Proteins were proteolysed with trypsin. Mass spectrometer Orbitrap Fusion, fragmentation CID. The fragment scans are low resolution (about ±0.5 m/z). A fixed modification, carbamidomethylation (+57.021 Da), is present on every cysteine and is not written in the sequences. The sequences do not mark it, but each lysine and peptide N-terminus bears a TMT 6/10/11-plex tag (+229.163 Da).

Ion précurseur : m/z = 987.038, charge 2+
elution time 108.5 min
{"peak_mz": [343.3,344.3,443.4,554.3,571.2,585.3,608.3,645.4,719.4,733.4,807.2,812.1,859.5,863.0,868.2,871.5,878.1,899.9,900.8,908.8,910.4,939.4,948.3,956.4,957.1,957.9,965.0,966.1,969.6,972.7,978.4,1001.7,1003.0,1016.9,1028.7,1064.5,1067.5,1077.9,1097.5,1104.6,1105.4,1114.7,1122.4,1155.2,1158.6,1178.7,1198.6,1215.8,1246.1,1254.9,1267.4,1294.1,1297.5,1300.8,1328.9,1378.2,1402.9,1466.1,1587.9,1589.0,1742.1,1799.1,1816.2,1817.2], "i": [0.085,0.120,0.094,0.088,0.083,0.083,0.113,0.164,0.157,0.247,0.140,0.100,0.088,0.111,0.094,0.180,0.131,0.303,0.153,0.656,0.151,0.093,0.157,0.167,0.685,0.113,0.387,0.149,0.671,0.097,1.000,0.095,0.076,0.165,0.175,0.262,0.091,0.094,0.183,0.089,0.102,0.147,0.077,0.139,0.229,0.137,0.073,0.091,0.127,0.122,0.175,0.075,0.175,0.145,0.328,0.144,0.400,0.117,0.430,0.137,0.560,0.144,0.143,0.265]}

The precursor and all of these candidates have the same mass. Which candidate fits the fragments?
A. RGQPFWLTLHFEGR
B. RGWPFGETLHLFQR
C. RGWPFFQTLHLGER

Answer: A
Matched b and y fragment ions: 20 for A, 4 for B and 5 for C.

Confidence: very strong, 99%
Interpreted peaks: 343.3 = y3-H2O; 344.3 = y3-NH3; 443.4 = b2; 645.4 = y5; 807.2 = b11^2+; 859.5 = y7; 871.5 = b12^2+; 899.9 = b13^2+; 972.7 = y8; 978.4 = p-H2O^2+; 1001.7 = b6; 1114.7 = b7; 1158.6 = y9; 1198.6 = b8-NH3; 1215.8 = b8; 1300.8 = a9; 1328.9 = b9; 1402.9 = y11; 1466.1 = b10; 1587.9 = y13; 1589.0 = y13 isotope; 1742.1 = b12; 1799.1 = b13